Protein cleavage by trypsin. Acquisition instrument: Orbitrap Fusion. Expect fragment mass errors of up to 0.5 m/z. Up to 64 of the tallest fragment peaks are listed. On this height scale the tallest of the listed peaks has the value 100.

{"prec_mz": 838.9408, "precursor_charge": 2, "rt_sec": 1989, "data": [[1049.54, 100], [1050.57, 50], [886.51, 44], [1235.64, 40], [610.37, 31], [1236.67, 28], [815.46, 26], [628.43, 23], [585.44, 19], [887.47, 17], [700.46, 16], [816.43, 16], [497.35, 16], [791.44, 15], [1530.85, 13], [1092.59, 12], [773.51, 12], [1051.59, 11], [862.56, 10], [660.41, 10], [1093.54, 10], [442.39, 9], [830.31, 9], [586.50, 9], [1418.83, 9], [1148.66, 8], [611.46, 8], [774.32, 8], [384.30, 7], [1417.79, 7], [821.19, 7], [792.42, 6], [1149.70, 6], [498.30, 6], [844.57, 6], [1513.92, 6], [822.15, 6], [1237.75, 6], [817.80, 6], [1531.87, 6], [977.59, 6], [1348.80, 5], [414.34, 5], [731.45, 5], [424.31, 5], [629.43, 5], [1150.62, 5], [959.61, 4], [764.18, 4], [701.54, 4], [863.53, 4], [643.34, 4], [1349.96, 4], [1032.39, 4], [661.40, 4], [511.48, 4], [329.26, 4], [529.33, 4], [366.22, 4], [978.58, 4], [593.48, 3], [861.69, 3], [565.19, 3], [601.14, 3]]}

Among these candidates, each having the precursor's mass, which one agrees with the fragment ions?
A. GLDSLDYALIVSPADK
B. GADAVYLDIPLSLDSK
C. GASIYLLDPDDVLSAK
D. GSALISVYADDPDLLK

D, which is GSALISVYADDPDLLK.

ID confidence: 99%
Annotation: 329.26 b4 | 414.34 a5 | 424.31 b5-H2O | 442.39 b5 | 511.48 b6-H2O | 529.33 b6 | 585.44 y5 | 586.50 y5 isotope | 610.37 b7-H2O | 611.46 b7-H2O isotope | 628.43 b7 | 629.43 b7 isotope | 700.46 y6 | 701.54 y6 isotope | 731.45 y13++ | 773.51 b8-H2O | 791.44 b8 | 792.42 b8 isotope | 815.46 y7 | 816.43 y7 isotope | 830.31 prec-H2O++ | 844.57 b9-H2O | 862.56 b9 | 863.53 b9 isotope | 886.51 y8 | 887.47 y8 isotope | 959.61 b10-H2O | 977.59 b10 | 978.58 b10 isotope | 1049.54 y9 | 1050.57 y9 isotope | 1092.59 b11 | 1093.54 b11 isotope | 1148.66 y10 | 1149.70 y10 isotope | 1235.64 y11 | 1236.67 y11 isotope | 1348.80 y12 | 1349.96 y12 isotope | 1417.79 b14 | 1530.85 b15 | 1531.87 b15 isotope